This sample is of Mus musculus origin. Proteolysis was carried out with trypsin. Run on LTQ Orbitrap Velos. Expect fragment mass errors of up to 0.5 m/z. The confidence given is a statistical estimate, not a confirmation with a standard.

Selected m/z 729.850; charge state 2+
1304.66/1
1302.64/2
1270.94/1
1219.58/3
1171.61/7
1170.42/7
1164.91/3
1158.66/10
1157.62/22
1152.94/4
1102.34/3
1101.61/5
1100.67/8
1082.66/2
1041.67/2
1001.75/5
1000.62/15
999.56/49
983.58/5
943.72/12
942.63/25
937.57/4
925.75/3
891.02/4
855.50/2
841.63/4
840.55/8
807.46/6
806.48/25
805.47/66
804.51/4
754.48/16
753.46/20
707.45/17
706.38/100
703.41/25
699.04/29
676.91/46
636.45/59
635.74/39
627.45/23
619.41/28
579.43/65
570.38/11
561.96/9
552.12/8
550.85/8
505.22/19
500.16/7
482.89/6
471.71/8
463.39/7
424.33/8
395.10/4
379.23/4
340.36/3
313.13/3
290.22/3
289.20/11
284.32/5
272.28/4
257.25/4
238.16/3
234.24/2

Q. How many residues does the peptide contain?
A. 14 residues in total.

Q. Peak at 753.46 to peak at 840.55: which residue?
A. The gap is 87.09, which matches serine (S), residue mass 87.03.

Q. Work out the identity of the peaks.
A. 289.20 y2 | 505.22 y4 | 619.41 y5 | 706.38 y6 | 805.47 y7 | 942.63 y8 | 471.71 y8++ | 999.56 y9 | 1100.67 y10 | 550.85 y10++ | 1157.62 y11 | 579.43 y11++ | 635.74 y12++ | 753.46 b8 | 840.55 b9 | 1041.67 b11 | 272.28 y2-NH3 | 1082.66 y10-H2O | 570.38 y11-H2O++ | 284.32 b3-H2O | 937.57 b10-NH3 | 707.45 y6 M+1 | 806.48 y7 M+1 | 841.63 b9 M+1 | 943.72 y8 M+1 | 1000.62 y9 M+1 | 1101.61 y10 M+1 | 1158.66 y11 M+1

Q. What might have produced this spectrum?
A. TSLGTGHVSNSENR
Confidence: very strong
Runners-up: -

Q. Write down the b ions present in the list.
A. b8, b9 and b11.

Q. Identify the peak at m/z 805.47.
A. The m/z 805.47 peak is y7, meaning the last 7 residues (VSNSENR), charge 1+.

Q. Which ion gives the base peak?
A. m/z 706.38: y6, the last 6 residues (SNSENR), charge 1+.

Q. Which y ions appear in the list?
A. y2, y4, y5, y6, y7, y8, y9, y10, y11 and y12.